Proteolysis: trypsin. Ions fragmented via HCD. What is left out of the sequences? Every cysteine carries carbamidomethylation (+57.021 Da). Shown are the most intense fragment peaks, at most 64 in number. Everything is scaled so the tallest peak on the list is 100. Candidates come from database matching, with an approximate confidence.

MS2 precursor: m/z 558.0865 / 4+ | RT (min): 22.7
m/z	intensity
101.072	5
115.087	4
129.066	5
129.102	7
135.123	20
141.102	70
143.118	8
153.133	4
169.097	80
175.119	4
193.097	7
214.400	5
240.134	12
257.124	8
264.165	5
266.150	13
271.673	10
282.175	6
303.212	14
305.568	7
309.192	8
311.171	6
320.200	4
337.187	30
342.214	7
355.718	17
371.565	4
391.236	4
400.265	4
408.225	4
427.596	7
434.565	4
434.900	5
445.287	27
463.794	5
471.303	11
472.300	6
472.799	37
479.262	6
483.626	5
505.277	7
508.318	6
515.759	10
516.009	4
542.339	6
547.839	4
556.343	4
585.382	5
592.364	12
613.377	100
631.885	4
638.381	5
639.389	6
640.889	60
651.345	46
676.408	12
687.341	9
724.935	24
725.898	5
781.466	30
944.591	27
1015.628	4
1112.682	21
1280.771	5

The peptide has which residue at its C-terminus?
Residue: lysine (K).

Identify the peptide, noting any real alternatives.
K(+6)PAAAPAPAPAPAPAPAK(+6)PK(+6)EEK(+6)
Conf.: 99%
Could also be: none in contention

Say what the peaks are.
135.12: y1-H2O+ | 141.10: int(PA-CO) | 153.13: y1+ | 169.10: int(PA) | 240.13: int(PAA) | 264.17: y2-H2O+ | 266.15: int(PAP) | 271.67: b6++ | 282.18: y2+ | 303.21: b3+ | 311.17: int(PAAA) | 337.19: int(APAP) | 355.72: b8++ | 371.57: y10+++ | 391.24: b9++ | 400.27: int(PAK(+6)P) | 408.23: int(PAAAP) | 427.60: y12+++ | 445.29: b5+ | 463.79: y8-H2O++ | 471.30: int(PAPAK(+6)) | 472.80: y8++ | 479.26: int(PAAAPA) | 483.63: y14+++ | 505.28: int(PAPAPA) | 508.32: y9++ | 542.34: b6+ | 547.84: y10-H2O++ | 585.38: a7+ | 592.36: y11++ | 613.38: b7+ | 631.89: y12-H2O++ | 640.89: y12++ | 676.41: y13++ | 724.94: y14++ | 781.47: b9+ | 944.59: y8+ | 1015.63: y9+ | 1112.68: y10+ | 1280.77: y12+

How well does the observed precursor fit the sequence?
The error is +2.1 ppm, given a calculated m/z of 558.0853.

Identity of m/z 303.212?
That peak, m/z 303.212, is b3+: the first 3 residues (KPA), charge 1+.

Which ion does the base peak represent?
Ion: b7+. m/z: 613.377. Corresponds to the first 7 residues (KPAAAPA), charge 1+.

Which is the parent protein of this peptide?
Myosin light chain 1/3, skeletal muscle isoform (Myl1, P05977), residues 9 to 31.